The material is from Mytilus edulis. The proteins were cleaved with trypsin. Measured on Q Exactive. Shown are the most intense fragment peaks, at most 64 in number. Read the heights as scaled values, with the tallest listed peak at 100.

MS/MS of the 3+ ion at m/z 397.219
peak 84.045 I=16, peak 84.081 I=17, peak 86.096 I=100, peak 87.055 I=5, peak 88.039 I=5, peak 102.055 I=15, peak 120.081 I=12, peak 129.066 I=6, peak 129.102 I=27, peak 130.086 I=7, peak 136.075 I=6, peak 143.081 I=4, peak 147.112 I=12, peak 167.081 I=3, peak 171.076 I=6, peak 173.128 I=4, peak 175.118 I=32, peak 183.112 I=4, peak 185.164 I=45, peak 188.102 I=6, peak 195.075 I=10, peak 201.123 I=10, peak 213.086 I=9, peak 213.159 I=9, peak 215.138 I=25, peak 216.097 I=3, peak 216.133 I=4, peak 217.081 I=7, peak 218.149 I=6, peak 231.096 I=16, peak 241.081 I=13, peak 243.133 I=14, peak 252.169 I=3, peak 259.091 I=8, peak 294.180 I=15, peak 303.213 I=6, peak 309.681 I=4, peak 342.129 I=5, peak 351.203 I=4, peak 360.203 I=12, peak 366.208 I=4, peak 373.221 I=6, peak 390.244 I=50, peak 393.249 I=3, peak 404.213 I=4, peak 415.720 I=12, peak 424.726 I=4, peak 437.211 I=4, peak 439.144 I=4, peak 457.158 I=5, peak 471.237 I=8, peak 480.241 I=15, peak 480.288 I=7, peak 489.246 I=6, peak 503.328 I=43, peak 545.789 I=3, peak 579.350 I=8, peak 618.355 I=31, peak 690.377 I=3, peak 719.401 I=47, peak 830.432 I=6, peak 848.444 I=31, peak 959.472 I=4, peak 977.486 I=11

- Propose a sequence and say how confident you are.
  VLEETDISKR
Confidence: 99%

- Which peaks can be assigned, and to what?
  84.045 imm. E-H2O; 84.081 imm. K-NH3; 86.096 imm. L/I; 88.039 imm. D; 102.055 imm. E; 173.128 int. IS-CO; 175.118 y1; 183.112 int. IS-H2O; 185.164 a2; 201.123 int. IS; 213.086 int. ET-H2O; 213.159 b2; 215.138 int. LE-CO; 216.133 int. SK; 217.081 int. TD; 231.096 int. ET; 241.081 int. EE-H2O; 243.133 int. LE; 252.169 y4++; 259.091 int. EE; 303.213 y2; 309.681 y5++; 351.203 y6-H2O++; 360.203 y6++; 373.221 y3-NH3; 390.244 y3; 415.720 y7-H2O++; 424.726 y7++; 480.241 y8-H2O++; 489.246 y8++; 503.328 y4; 545.789 y9++; 618.355 y5; 719.401 y6; 830.432 y7-H2O; 848.444 y7; 959.472 y8-H2O; 977.486 y8

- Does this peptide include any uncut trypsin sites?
  Count: 1. Location: after K9.

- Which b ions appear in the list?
  b2.

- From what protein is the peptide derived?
  Lon protease homolog, mitochondrial (MEDL_41939, A0A8S3T6C9), residues 363 to 372.

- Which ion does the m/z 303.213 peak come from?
  Peak m/z 303.213 -> y2: the last 2 residues (KR), charge 1+.